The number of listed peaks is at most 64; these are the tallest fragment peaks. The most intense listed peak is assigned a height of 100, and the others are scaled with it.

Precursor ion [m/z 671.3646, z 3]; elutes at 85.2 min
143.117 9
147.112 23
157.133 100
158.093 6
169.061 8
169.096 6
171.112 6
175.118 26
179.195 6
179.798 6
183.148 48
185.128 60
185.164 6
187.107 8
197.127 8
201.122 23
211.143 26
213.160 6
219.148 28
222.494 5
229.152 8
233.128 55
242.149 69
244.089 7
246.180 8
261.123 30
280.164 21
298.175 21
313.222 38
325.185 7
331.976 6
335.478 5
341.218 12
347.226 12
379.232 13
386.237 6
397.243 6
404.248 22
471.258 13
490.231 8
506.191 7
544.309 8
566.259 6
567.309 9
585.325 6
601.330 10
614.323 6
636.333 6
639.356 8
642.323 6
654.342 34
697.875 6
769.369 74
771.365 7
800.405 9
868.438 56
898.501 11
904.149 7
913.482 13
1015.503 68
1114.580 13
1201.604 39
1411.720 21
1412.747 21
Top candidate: AIGVPYPLSVFVDSYGTVK [0.99]
Calculated monoisotopic mass: 2011.0666 Da
Bond coverage: 15 of 18
From protein: S-adenosylmethionine synthase (PHATRDRAFT_bd913, B7S466)
Residues: 308-326
Organism: Phaeodactylum tricornutum
Observed mass: 2011.072 Da
Order taken from the database: A1-I2, P5-Y6, P7-L8
Annotated peaks: int. IG-CO at 143.117, y1 at 147.112, a2 at 157.133, int. SV-H2O at 169.096, int. IG at 171.112, int. PL-CO at 183.148, b2 at 185.128, int. SV at 187.107, int. VP at 197.127, int. LS at 201.122, int. PL at 211.143, y2-NH3 at 229.152, int. PY-CO at 233.128, b3 at 242.149, y2 at 246.180, int. PY at 261.123, int. PLS-H2O at 280.164, int. PLS at 298.175, a4 at 313.222, b4 at 341.218, y3 at 347.226, y4-H2O at 386.237, int. PLSV at 397.243, y4 at 404.248, int. PYPL at 471.258, int. PLSVF at 544.309, y5 at 567.309, b6 at 601.330, y6-H2O at 636.333, y6 at 654.342, y7 at 769.369, y8 at 868.438, b9 at 898.501, y9 at 1015.503, y10 at 1114.580, y11 at 1201.604

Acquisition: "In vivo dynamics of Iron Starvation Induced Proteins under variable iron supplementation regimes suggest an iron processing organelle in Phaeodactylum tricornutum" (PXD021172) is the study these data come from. Species sampled: Phaeodactylum tricornutum. Sample conditions: material: cells. Protease for the digest: trypsin. The peptides were measured on Q Exactive Plus.